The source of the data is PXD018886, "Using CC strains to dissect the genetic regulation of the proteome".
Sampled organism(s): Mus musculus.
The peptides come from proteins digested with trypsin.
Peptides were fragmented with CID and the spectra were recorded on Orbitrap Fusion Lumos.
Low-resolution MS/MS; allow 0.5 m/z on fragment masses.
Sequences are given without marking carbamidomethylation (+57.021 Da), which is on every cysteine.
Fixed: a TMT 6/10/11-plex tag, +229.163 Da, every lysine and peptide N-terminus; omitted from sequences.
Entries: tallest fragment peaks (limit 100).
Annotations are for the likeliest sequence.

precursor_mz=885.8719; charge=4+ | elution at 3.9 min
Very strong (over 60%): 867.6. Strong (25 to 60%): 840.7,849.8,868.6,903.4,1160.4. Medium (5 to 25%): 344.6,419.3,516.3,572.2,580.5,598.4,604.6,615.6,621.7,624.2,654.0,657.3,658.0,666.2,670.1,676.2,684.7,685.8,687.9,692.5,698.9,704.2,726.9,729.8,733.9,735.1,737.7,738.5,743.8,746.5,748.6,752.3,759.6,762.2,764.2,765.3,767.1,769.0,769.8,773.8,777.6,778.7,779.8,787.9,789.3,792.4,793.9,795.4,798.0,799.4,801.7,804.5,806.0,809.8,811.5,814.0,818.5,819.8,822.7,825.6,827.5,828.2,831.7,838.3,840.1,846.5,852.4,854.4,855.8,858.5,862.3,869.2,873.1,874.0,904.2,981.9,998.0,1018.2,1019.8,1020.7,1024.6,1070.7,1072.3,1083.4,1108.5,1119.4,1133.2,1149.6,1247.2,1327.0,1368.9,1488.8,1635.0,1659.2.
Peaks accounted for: 419.3 is y4, 676.2 is y6, 804.5 is y7, 903.4 is b5, 1160.4 is b7, 1133.2 is b16^2
Possible sequences:
1. QQECQQESQQECQQESQQESQQESQQG (high, 90%)
Molecular formula: C132[13C]4H215N44[15N]O62S2
Calculated mass: 3539.4600 Da
Error: -0.4 ppm
Cleavages seen: 6 of 26
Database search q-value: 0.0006
Protein match: Protein S100-A16 (S100a16, Q9D708)
Location: 96-122
Organism: Mus musculus
Neutral mass: 3539.458 Da
Specificity: one end was not made by the enzyme